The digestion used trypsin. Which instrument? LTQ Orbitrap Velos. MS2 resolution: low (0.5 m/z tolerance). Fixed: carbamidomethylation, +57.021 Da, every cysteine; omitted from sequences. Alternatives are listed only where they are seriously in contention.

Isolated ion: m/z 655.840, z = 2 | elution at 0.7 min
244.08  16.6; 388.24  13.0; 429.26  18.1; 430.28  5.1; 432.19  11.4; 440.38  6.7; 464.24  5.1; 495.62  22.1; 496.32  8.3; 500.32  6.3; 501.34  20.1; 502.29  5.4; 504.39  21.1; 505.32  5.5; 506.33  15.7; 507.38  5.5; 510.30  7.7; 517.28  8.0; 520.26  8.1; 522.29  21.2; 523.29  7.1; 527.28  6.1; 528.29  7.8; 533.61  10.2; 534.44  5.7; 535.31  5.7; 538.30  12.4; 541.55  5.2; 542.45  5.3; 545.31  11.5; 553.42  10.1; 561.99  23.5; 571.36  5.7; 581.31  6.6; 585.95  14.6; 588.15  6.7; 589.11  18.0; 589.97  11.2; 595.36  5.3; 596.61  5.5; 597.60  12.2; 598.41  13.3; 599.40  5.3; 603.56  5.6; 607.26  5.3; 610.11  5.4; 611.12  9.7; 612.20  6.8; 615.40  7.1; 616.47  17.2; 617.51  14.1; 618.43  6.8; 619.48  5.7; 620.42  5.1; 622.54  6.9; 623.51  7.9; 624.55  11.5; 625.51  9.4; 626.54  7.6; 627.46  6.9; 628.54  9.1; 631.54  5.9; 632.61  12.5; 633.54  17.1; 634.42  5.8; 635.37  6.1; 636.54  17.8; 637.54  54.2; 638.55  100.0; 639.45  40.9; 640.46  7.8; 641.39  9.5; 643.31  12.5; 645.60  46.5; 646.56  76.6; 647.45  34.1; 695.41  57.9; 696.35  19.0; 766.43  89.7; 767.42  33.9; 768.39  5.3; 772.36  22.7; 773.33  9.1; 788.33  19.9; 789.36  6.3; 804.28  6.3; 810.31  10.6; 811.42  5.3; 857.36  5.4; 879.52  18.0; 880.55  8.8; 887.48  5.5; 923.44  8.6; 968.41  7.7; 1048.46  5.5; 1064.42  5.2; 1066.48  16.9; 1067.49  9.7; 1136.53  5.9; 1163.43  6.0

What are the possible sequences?
STDQIAGHLNVR
Match confidence: very high

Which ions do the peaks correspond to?
388.24  y3
432.19  b4
501.34  y4
502.29  y4 13C
504.39  y9(2+)
517.28  a5
527.28  b5-H2O
528.29  b5-NH3
545.31  b5
561.99  y10(2+)
638.55  y5
639.45  y5 13C
646.56  precursor-H2O(2+)
695.41  y6
696.35  y6 13C
766.43  y7
767.42  y7 13C
810.31  b8
811.42  b8 13C
879.52  y8
880.55  y8 13C
923.44  b9
1136.53  b11